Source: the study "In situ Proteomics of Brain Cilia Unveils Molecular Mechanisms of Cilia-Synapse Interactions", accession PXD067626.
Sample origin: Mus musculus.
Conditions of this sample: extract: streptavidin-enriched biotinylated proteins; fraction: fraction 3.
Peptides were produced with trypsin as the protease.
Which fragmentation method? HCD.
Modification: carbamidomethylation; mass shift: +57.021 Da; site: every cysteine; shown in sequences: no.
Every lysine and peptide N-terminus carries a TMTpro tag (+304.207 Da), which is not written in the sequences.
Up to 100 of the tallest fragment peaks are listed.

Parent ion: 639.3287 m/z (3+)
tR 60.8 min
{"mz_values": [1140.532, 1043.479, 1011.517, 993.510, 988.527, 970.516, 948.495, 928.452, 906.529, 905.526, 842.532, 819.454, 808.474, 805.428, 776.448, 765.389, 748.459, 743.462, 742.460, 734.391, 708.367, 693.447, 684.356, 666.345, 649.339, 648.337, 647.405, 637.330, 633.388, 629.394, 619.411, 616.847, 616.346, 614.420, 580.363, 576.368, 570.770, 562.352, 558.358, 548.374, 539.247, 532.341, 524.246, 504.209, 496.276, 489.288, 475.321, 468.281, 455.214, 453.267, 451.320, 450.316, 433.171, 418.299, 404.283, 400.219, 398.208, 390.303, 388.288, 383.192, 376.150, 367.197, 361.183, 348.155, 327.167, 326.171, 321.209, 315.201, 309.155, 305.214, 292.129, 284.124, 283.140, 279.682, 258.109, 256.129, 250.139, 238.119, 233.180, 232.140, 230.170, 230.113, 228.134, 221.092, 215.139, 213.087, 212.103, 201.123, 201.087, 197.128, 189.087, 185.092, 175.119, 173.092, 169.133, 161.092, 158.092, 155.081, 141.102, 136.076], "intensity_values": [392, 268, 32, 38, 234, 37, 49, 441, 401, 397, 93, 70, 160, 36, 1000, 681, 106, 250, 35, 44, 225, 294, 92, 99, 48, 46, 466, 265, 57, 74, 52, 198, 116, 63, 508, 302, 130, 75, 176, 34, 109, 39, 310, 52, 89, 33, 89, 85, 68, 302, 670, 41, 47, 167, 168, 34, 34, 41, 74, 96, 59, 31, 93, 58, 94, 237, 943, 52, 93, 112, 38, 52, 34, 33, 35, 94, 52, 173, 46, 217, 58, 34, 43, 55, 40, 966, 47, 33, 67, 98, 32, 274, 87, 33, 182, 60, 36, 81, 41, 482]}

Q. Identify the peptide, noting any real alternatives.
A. IGTAEPDYGALYEGR
Confidence: firm

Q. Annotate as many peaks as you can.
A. 136.076 is imm Y, 158.092 is y1-NH3, 175.119 is y1, 212.103 is internal GTA-H2O, 230.113 is internal GTA, 232.140 is y2, 292.129 is internal YGA, 305.214 is intact tag, 361.183 is y3, 376.150 is internal PDY, 390.303 is a1, 418.299 is b1, 433.171 is internal PDYG, 475.321 is b2, 504.209 is internal PDYGA, 524.246 is y4, 548.374 is a3, 558.358 is b3-H2O, 570.770 is y10 2+, 576.368 is b3, 619.411 is a4, 629.394 is b4-H2O, 637.330 is y5, 647.405 is b4, 708.367 is y6, 765.389 is y7, 776.448 is b5, 928.452 is y8, 970.516 is b7-H2O, 988.527 is b7, 1043.479 is y9, 1140.532 is y10

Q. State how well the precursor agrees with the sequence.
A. The calculated m/z is 639.3289, so the error is -0.3 ppm.